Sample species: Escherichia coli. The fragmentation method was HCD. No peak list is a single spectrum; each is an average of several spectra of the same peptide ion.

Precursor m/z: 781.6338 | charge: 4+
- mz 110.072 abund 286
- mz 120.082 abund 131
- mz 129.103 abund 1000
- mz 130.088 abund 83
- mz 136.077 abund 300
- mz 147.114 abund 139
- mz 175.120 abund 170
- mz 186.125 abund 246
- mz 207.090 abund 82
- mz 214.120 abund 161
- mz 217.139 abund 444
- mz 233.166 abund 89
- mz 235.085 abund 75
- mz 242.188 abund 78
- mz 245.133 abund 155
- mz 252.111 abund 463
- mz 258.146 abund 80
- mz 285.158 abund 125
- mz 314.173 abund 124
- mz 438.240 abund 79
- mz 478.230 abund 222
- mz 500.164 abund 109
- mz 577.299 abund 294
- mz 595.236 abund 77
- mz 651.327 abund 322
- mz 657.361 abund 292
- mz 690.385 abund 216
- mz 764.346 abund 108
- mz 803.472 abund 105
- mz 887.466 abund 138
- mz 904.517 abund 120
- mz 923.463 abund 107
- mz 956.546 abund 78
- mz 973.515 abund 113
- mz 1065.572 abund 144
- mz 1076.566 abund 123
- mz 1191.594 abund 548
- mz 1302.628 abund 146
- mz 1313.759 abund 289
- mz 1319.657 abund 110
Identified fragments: 147.114 = y1 +K, 438.240 = y3 +YQ, 923.463 = y8, 242.188 = b2 +LK, 129.103 = y1-H2O, 130.088 = y1-NH3, 258.146 = y2-NH3, 110.072 = Imm-H, 120.082 = Imm-F, 136.077 = Imm-Y
Sequence: LKEVMEYHN[+0.9840]FQLVNYYKAEAVDYQK
Assignment confidence: 0.30
Other candidates: LKEVMEYHNFQLVN[+0.9840]YYKAEAVDYQK (prob. 0.30); something else (prob. 0.40)